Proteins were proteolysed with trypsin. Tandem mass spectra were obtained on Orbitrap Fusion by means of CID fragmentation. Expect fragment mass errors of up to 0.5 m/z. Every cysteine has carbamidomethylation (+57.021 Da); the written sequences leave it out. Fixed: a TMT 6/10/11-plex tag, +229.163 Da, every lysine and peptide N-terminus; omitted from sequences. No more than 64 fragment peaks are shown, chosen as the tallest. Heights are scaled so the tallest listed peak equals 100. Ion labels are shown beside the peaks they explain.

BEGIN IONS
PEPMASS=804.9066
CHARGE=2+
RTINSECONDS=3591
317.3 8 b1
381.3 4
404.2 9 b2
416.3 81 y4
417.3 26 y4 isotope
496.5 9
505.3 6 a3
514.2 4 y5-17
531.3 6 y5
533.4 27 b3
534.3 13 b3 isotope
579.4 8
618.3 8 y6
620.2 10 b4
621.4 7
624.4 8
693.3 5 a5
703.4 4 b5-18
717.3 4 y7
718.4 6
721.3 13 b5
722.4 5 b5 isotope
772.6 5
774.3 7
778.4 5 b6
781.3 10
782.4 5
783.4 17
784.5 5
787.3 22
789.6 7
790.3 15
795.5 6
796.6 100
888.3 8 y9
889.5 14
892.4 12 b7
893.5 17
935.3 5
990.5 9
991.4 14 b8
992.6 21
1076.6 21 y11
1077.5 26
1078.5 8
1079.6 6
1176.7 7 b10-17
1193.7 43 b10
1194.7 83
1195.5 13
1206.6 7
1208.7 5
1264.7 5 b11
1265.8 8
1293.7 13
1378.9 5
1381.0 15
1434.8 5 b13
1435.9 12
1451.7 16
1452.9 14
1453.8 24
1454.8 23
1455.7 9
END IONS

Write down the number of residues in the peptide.
A total of 14 residues.

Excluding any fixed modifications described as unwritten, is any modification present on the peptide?
The answer is no.

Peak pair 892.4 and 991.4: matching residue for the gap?
Observed difference: 99.0. Matching residue: valine (V). Residue mass: 99.1.

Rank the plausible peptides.
SSESTGNVSDALGR
Estimated probability: 99%